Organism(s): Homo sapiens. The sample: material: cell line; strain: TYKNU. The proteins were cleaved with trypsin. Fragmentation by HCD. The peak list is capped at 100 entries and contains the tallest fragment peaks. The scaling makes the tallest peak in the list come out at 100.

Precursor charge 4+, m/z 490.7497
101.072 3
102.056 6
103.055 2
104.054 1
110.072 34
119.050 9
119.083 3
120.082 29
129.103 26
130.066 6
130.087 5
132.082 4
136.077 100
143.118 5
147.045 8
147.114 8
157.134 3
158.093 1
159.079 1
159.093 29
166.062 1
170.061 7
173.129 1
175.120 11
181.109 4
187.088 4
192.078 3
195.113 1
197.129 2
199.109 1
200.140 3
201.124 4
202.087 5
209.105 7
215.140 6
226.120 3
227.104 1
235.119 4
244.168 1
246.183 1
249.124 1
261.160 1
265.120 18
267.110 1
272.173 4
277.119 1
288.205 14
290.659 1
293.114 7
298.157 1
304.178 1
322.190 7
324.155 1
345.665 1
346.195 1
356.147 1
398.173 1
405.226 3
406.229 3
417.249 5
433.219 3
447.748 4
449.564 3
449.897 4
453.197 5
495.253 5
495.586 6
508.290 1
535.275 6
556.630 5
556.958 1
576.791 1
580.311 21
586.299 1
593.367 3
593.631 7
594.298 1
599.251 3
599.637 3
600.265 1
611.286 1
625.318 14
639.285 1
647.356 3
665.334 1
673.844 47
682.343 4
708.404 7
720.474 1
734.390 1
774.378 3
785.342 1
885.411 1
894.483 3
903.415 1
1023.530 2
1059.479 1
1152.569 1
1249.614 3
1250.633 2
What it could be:
- YELAHPPEEWKYELR: very high
Formula: C92H130N22O26
Intensity explained: 63%
Bond coverage: 13 of 14
Source protein: Focal adhesion kinase 1 (PTK2, Q05397)
Location: 111-125
Neutral mass: 1958.970 Da
Order taken from the database: L3-A4
Peak labels:
- 102.06: Imm-E
- 110.07: Imm-H
- 136.08: Imm-Y
- 158.09: y1-NH3+
- 159.09: Imm-W
- 175.12: y1+
- 181.11: internal AH-CO
- 195.11: internal PP
- 199.11: internal PE-CO
- 209.11: internal AH
- 227.10: internal PE
- 235.12: internal HP
- 265.12: a2+
- 288.21: y2+
- 290.66: y4++
- 293.11: b2+
- 322.19: internal LAH
- 324.16: internal PPE
- 346.20: y5-NH3++
- 356.15: internal PEE
- 417.25: y3+
- 447.75: y6++
- 449.56: y10+++
- 449.90: y10+++ iso1
- 453.20: internal PPEE
- 495.25: y11+++
- 495.59: y11+++ iso1
- 556.63: y13+++
- 576.79: y8++
- 580.31: y4+
- 599.64: y14+++
- 625.32: y9++
- 665.33: y10-NH3++
- 673.84: y10++
- 708.40: y5+
- 894.48: y6+
- 1023.53: y7+
- 1152.57: y8+
- 1249.61: y9+